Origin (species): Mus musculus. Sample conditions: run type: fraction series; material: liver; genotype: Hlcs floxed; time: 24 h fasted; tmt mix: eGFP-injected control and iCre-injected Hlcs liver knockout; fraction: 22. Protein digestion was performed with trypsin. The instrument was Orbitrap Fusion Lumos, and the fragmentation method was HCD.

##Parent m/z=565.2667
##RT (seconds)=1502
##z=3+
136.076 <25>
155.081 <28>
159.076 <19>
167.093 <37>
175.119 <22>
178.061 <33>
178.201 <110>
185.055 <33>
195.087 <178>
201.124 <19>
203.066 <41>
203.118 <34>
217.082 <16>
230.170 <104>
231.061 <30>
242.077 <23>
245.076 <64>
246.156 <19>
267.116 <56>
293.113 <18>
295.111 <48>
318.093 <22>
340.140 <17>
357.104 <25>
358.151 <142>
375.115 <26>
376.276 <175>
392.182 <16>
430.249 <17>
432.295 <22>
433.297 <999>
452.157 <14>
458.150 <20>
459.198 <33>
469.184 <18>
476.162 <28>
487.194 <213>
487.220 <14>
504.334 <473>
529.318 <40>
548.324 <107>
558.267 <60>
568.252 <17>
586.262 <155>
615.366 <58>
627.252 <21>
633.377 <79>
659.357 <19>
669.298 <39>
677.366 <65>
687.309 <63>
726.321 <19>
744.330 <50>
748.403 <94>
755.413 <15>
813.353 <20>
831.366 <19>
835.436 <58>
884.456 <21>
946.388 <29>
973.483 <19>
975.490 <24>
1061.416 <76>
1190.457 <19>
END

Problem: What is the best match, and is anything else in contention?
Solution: GHYEVTGSDDEAGK(+229.16) (confidence 99%)

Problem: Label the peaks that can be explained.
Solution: y1 (376.276), y2 (433.297), y3 (504.334), y4 (633.377), y5 (748.403), b2 (195.087), b3 (358.151), b4 (487.194), b5 (586.262), b6 (687.309), b7 (744.330), b8 (831.366), b9 (946.388), b10 (1061.416), b11 (1190.457), y4-H2O (615.366), b3-H2O (340.140), b4-H2O (469.184), b5-H2O (568.252), b6-H2O (669.298), b7-H2O (726.321), b8-H2O (813.353), a2 (167.093), a4 (459.198), a5 (558.267), internal TG (159.076), internal SD-H2O (185.055), internal VT (201.124), internal SD (203.066), internal DE-CO (217.082), internal DD (231.061), internal DE (245.076), internal YE (293.113), internal SDD (318.093), internal GSDD (375.115), internal YEV (392.182), imm Y (136.076), cleaved tag (230.170)

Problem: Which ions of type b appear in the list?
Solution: b2, b3, b4, b5, b6, b7, b8, b9, b10 and b11.

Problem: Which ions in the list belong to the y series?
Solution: y1, y2, y3, y4 and y5.

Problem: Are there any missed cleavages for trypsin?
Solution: Missed sites: 0.